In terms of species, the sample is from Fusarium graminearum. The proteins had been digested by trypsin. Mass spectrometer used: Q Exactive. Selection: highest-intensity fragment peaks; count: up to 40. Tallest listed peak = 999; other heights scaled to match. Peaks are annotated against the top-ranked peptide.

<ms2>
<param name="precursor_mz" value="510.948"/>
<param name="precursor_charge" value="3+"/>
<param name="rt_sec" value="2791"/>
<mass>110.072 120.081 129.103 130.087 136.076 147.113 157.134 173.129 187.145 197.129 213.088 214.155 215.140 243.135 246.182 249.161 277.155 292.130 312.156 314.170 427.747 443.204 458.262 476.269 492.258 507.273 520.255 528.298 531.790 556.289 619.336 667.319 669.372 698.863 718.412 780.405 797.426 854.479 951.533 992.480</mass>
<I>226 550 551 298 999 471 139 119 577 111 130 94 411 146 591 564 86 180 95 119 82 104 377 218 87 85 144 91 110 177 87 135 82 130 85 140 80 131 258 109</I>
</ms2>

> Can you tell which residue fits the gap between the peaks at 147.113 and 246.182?
The spacing of 99.069 matches valine (V), whose residue mass is 99.068.

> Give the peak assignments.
[(147.113, "y1 +K"), (246.182, "y2 +V"), (458.262, "y4 +PD"), (718.412, "y6 +FI"), (507.273, "y9++ +TGH"), (277.155, "b2 +LY"), (129.103, "y1-H2O"), (130.087, "y1-NH3"), (249.161, "a2"), (187.145, "LT-CO internal"), (197.129, "LT-H2O internal"), (213.088, "PD internal"), (215.140, "LT internal"), (292.130, "YQ internal"), (312.156, "PDV internal"), (443.204, "TGHF internal"), (110.072, "H immonium"), (120.081, "F immonium"), (136.076, "Y immonium")]

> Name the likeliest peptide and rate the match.
#1 LYQLTGHFIPDVK | almost certain, 99%

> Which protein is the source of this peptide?
Large ribosomal subunit protein mL50 (FUG_LOCUS827, A0A2H3FLU8, Gibberella zeae), residues 276 to 288.

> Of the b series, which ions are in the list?
b2.

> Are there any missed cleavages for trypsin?
No site was missed.

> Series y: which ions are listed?
y1, y2, y4, y6 and y9.